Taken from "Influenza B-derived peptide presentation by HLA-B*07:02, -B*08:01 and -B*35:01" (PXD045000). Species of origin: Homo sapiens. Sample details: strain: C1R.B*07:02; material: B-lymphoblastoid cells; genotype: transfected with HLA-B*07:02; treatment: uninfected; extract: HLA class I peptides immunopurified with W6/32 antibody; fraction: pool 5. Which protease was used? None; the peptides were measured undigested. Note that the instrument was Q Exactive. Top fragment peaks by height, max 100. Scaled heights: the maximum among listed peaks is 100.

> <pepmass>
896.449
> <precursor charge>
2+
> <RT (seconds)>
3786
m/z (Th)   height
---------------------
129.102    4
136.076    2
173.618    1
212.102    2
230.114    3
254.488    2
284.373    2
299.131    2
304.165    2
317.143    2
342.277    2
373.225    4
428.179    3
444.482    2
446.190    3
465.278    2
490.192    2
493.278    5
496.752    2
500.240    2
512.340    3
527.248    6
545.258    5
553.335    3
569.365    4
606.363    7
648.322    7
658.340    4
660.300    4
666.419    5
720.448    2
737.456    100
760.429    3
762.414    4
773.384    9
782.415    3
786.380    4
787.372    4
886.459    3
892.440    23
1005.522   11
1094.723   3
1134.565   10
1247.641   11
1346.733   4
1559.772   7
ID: ESTQVLELPFKGDDIT
Reliability: good
Alternatives: none found
Elemental formula: C79H126N18O29; Matched intensity: 36%; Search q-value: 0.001; Source protein: Antithrombin-III (SERPINC1, P41361); Residues the ladder does not order: E1-Q4, P9-F10, K11-D14, I15-T16
Fragment ions: 317.143 is internal STQ, 373.225 is internal PFK, 428.179 is b4-H2O, 446.190 is b4, 527.248 is b5-H2O, 545.258 is b5, 648.322 is y6, 658.340 is b6, 660.300 is internal PFKGDD, 787.372 is b7, 892.440 is y8, 1005.522 is y9, 1134.565 is y10, 1247.641 is y11, 1346.733 is y12, 1559.772 is b14